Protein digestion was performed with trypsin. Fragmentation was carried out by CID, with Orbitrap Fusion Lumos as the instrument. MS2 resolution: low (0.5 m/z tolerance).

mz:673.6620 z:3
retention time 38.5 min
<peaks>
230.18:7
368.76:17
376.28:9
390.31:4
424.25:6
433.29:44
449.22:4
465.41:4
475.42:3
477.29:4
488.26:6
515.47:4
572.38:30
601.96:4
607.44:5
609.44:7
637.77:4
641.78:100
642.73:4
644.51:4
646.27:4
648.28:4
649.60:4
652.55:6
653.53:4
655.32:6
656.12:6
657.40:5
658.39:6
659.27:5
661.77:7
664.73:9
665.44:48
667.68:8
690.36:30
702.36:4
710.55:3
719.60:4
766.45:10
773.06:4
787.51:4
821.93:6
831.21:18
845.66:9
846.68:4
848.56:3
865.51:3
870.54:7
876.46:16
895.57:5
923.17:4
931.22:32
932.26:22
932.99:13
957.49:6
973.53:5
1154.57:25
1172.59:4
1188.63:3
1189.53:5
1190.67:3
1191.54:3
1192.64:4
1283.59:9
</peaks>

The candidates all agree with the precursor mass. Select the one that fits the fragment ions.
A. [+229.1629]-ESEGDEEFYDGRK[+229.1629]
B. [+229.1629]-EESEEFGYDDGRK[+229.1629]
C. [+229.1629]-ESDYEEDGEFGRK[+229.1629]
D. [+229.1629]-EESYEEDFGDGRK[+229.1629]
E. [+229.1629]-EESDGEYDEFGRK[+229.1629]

[+229.1629]-EESDGEYDEFGRK[+229.1629], option E. Matched b and y ions by option: 6 for A, 6 for B, 10 for C, 6 for D and 14 for E.

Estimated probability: 99%
Labelled peaks: 641.78 b9^2, 665.44 y9^2, 433.29 y5^2, 690.36 b4, 572.38 y7^2, 1154.57 b8, 831.21 y12^2, 368.76 y4^2, 876.46 b6, 766.45 y11^2, 376.28 y1, 1283.59 b9, 488.26 b2, 865.51 y5, 848.56 y5-NH3